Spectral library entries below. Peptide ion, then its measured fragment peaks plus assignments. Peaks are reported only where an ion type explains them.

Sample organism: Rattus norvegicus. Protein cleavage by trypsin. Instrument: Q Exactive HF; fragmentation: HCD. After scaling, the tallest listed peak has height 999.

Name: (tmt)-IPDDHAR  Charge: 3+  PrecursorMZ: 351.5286
110.072 999 immonium H
112.087 75 immonium R-NH3
158.092 95 y1-NH3
175.119 456 y1
192.111 232 y3++
225.098 36 internal DH-CO
230.170 386 whole tag
240.620 52 y4-H2O++
246.157 361 y2
249.624 141 y4++
253.093 57 internal DH
315.258 115 a1
343.255 384 b1
345.524 32 precursor-H2O+++
355.664 41 y6++
383.215 152 y3
498.244 53 y4
555.332 183 b3
613.270 59 y5
670.364 103 b4
Reliability: 99%

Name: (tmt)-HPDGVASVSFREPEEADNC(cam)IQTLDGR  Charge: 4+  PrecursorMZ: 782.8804
133.043 176 immonium C(cam)
230.171 444 whole tag
232.141 603 y2
290.157 117 b3++
318.669 253 b4++
347.169 199 y3
367.230 507 b1
368.201 360 b5++
403.720 343 b6++
438.235 304 b7-H2O++
447.240 132 b7++
460.256 151 y4
561.302 652 y5
579.311 203 b3
636.331 160 b4
671.347 271 y6-H2O
672.335 327 y6-NH3
689.360 999 y6
717.396 231 b5-H2O
735.397 153 b5
756.392 169 b12++
802.448 410 y7
869.449 184 b14++
933.970 273 b15++
962.472 169 y8
969.482 116 b16++
1026.994 355 b17++
1068.989 134 y18++
1076.503 114 y9
1084.024 276 b18++
1118.532 304 y19++
1162.028 150 y20++
1164.040 168 b19++
Reliability: 99%